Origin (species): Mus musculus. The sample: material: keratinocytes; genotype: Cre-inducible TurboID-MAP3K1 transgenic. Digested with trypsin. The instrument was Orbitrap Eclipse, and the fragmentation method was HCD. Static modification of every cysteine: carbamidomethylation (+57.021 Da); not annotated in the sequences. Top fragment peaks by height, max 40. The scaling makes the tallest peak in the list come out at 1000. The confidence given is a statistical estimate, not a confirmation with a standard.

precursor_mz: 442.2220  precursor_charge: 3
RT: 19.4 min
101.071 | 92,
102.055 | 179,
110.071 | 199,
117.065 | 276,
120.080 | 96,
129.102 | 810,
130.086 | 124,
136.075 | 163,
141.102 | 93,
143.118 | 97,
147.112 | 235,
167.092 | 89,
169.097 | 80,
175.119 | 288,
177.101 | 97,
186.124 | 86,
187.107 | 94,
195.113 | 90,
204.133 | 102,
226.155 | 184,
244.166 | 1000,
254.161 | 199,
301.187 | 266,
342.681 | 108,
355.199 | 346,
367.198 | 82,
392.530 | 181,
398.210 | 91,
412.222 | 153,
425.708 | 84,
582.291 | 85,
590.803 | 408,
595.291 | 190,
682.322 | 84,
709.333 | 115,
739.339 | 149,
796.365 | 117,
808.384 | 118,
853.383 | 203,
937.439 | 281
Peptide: no confident match
Precursor neutral mass: 1323.644 Da